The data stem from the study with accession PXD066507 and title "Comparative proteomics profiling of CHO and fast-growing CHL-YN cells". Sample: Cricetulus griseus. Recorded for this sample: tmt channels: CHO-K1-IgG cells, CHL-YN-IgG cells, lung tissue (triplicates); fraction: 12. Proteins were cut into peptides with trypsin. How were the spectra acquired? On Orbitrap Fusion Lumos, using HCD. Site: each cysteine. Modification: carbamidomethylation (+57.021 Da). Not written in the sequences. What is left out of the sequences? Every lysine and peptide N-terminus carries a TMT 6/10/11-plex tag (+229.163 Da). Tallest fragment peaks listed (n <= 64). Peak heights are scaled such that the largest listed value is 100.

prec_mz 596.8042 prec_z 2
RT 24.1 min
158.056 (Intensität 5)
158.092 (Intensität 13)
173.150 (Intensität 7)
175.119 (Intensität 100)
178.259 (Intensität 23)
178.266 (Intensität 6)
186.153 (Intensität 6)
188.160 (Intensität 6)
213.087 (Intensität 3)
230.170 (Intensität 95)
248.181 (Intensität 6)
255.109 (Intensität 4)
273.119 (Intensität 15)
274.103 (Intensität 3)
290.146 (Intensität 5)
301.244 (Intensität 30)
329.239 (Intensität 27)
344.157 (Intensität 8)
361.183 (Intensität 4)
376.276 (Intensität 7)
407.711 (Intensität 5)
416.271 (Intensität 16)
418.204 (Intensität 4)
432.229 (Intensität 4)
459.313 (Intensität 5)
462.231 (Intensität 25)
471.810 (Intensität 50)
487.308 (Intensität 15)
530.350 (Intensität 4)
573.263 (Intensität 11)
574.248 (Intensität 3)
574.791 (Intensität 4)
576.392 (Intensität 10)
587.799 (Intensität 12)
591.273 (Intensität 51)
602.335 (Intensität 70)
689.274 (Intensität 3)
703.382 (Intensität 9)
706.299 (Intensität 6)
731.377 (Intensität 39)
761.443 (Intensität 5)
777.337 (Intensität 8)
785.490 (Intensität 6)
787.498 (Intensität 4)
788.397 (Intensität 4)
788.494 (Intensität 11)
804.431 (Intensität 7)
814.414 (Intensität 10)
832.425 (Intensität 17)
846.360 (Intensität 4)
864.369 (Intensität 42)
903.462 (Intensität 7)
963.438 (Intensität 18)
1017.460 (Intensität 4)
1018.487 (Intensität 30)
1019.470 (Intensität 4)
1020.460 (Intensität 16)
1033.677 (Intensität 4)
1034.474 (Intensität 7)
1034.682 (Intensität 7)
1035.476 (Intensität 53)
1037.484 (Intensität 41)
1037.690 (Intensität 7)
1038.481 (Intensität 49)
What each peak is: 175.119 = y(1), 290.146 = y(2), 361.183 = y(3), 462.231 = y(4), 591.273 = y(5), 706.299 = y(6), 777.337 = y(7), 864.369 = y(8), 329.239 = b(1), 416.271 = b(2), 487.308 = b(3), 602.335 = b(4), 731.377 = b(5), 832.425 = b(6), 903.462 = b(7), 1018.487 = b(8), 158.092 = y(1)-NH3, 273.119 = y(2)-NH3, 344.157 = y(3)-NH3, 573.263 = y(5)-H2O, 574.248 = y(5)-NH3, 689.274 = y(6)-NH3, 846.360 = y(8)-H2O, 814.414 = b(6)-H2O, 301.244 = a(1), 459.313 = a(3), 703.382 = a(5), 804.431 = a(6), 587.799 = parent-H2O++, 274.103 = int. SAD, 230.170 = whole tag
Peptide call: VSADETADR, probability 0.99
Modifications: only the fixed ones
Precursor mass error: +0.3 ppm
Share of listed intensity explained: 64%
Bond coverage: 8 of 8
Organism: Cricetulus griseus
Observed mass: 1191.594 Da